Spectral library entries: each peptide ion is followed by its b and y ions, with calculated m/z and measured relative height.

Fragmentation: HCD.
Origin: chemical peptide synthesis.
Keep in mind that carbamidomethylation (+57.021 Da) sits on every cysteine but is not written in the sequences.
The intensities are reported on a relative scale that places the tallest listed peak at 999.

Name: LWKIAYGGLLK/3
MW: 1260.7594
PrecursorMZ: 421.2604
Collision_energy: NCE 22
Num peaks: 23
147.113 60 y1+
244.166 30 y5++
260.197 40 y2+
300.171 90 b2+
306.697 30 b5++
325.697 100 y6++
361.216 10 y7++
373.281 20 y3+
388.229 50 b6++
428.266 50 b3+
430.302 70 y4+
481.805 529 y9++
487.324 330 y5+
501.792 10 b9++
541.350 20 b4+
574.845 999 y10++
612.387 50 b5+
650.387 120 y6+
721.424 100 y7+
775.450 10 b6+
834.508 150 y8+
889.493 20 b8+
1002.577 30 b9+

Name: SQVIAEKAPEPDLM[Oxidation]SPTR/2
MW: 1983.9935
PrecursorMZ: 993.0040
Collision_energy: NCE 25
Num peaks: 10
216.098 125 b2+
315.166 250 b3+
499.287 250 b5+
628.330 250 b6+
720.371 125 y6+
827.462 749 b8+
932.451 250 y8+
1158.546 999 y10+
1229.583 500 y11+
1357.678 125 y12+

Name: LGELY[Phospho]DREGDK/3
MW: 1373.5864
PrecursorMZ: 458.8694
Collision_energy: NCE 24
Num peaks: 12
147.113 30 y1+
171.113 70 b2+
300.155 30 b3+
319.161 10 y3+
360.170 20 y6++
481.684 60 y7++
538.226 170 y8++
602.748 140 y9++
614.748 10 b10++
631.258 999 y10++
719.332 210 y6+
962.362 20 y7+

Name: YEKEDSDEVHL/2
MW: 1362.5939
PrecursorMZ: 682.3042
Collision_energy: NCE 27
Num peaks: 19
269.161 509 y2+
293.113 210 b2+
368.229 120 y3+
421.208 70 b3+
497.272 70 y4+
536.251 999 y9++
550.251 140 b4+
600.773 220 y10++
612.299 30 y5+
616.757 480 b10++
665.278 120 b5+
699.331 140 y6+
814.358 240 y7+
867.337 60 b7+
943.400 460 y8+
996.379 90 b8+
1071.495 340 y9+
1095.448 380 b9+
1200.538 40 y10+

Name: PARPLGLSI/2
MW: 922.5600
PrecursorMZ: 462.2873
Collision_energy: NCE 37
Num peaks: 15
132.102 500 y1+
169.097 30 b2+
219.134 519 y2+
268.171 80 b5++
296.682 100 b6++
325.198 340 b3+
353.224 10 b7++
396.740 30 b8++
422.251 20 b4+
535.335 70 b5+
592.357 999 b6+
705.441 370 b7+
755.477 40 y7+
792.473 120 b8+
826.515 100 y8+

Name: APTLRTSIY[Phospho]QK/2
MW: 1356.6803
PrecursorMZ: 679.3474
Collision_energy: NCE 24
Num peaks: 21
147.113 300 y1+
169.097 30 b2+
275.171 220 y2+
518.201 450 y3+
539.330 160 b5+
542.265 200 b9++
544.779 130 y8++
595.302 999 y9++
606.295 410 b10++
631.285 60 y4+
640.378 130 b6+
643.829 420 y10++
718.317 130 y5+
727.410 90 b7+
819.365 170 y6+
840.494 649 b8+
975.466 40 y7+
1083.523 400 b9+
1088.550 40 y8+
1189.598 100 y9+
1211.582 480 b10+

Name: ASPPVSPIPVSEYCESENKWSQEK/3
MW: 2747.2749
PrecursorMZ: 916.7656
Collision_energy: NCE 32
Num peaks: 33
147.113 158 y1+
159.076 61 b2+
256.129 37 b3+
276.155 110 y2+
353.182 37 b4+
403.214 37 y6++
404.214 73 y3+
452.250 24 b5+
460.235 61 y7++
491.246 366 y4+
539.282 85 b6+
568.273 98 y9++
677.325 329 y5+
712.809 85 y11++
794.341 134 y12++
805.420 85 y6+
902.378 146 y14++
919.463 158 y7+
951.912 37 y15++
1000.439 999 y16++
1048.506 122 y8+
1056.981 61 y17++
1105.507 244 y18++
1135.538 219 y9+
1149.023 268 y19++
1198.557 49 y20++
1247.084 134 y21++
1264.580 158 y10+
1295.610 49 y22++
1424.611 219 y11+
1587.674 61 y12+
1803.749 73 y14+
1999.870 85 y16+

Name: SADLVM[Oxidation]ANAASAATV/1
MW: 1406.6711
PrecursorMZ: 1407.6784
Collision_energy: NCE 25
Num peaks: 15
387.187 60 b4+
486.256 150 b5+
590.314 30 y7+
633.291 280 b6+
704.328 430 b7+
775.394 110 y9+
818.371 290 b8+
889.408 999 b9+
922.430 190 y10+
960.445 899 b10+
1021.498 40 y11+
1047.478 370 b11+
1118.515 480 b12+
1189.552 579 b13+
1290.599 230 b14+